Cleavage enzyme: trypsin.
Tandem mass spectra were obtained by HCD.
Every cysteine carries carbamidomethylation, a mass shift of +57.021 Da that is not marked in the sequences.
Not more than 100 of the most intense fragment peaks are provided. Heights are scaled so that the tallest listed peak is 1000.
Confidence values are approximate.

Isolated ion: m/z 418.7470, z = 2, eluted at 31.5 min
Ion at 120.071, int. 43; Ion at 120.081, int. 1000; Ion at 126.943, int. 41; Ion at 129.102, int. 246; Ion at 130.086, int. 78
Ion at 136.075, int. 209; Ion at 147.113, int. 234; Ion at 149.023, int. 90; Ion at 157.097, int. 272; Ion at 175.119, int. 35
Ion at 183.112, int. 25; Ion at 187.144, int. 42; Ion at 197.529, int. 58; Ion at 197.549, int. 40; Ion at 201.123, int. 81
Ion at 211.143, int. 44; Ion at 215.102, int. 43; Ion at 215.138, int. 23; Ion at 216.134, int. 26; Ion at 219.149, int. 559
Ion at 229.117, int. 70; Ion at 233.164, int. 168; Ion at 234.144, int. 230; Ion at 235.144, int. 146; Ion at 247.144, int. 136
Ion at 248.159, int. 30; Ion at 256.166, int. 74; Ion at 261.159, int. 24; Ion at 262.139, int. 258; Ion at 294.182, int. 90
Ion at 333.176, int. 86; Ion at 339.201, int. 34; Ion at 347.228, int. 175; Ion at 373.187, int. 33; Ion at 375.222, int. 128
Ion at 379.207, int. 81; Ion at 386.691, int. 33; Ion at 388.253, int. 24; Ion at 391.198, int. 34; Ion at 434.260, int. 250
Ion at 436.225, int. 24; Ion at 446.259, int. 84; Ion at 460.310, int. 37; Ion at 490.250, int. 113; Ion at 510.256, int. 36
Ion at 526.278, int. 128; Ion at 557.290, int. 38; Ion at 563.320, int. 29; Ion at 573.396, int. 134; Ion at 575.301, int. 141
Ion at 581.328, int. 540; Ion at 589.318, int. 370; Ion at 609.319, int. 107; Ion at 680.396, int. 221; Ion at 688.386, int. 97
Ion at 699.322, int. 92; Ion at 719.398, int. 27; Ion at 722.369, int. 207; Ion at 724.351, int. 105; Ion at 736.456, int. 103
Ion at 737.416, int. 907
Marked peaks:
147.11: y1
234.14: y2
347.23: y3
434.26: y4
581.33: y5
680.40: y6
737.42: y7
157.10: b2
256.17: b3
130.09: y1-NH3
216.13: y2-H2O
563.32: y5-H2O
129.10: a2
183.11: int SL-H2O
201.12: int SL
219.15: int VF-CO
247.14: int VF
391.20: int GVFS
120.08: imm(F)
Sequence: VGVFSLSK [99%]
PTMs: none; Chemical formula: C39H65N9O11; Calculated monoisotopic mass: 835.4804 Da; Precursor error: -1.1 ppm; Bonds covered: 7 of 7; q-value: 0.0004; Observed mass: 835.479 Da